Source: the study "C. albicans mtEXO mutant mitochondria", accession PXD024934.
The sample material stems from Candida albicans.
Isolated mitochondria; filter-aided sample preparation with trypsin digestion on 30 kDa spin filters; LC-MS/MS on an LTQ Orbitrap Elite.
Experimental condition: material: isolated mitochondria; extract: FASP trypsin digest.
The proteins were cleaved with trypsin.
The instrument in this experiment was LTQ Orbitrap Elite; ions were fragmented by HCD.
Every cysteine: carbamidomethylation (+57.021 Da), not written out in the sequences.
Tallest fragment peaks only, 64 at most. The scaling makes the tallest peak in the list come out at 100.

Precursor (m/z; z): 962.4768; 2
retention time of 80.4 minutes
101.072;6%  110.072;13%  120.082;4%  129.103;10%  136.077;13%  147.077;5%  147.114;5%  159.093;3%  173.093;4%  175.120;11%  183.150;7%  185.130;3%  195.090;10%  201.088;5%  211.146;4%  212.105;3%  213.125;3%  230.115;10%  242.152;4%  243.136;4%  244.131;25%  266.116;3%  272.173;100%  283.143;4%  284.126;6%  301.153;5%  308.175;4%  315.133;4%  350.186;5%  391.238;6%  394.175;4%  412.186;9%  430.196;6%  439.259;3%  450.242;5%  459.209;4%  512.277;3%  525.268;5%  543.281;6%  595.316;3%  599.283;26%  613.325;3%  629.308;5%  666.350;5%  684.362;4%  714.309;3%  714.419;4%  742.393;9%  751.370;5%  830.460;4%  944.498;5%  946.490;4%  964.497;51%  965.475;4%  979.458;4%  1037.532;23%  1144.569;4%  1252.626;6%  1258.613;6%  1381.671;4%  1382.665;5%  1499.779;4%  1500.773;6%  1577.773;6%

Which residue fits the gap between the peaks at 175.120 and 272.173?
The step is 97.053; proline (P) has residue mass 97.053 and matches it.

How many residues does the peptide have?
The peptide is 17 residues long.

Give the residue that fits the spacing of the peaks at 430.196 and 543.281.
The peaks are 113.085 apart, matching leucine or isoleucine (L/I) with residue mass 113.084.

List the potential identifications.
EATQLESQPLLDPDDPR
Estimated probability: 99%
Also possible: nothing close

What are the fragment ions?
272.173 -> y2, 599.283 -> y5, 1037.532 -> y9, 175.120 -> y1, 412.186 -> b4-H2O, 101.072 -> imm(Q), 543.281 -> b5, 430.196 -> b4, 1252.626 -> y11, 284.126 -> b3-H2O, 201.088 -> b2, 301.153 -> int ATQ, 1382.665 -> y12+i, 525.268 -> b5-H2O, 1381.671 -> y12, 283.143 -> int ATQ-H2O, 173.093 -> a2, 714.309 -> y6, 439.259 -> int PLLD

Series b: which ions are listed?
b2, b4 and b5.

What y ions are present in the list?
y1, y2, y5, y6, y9, y11 and y12.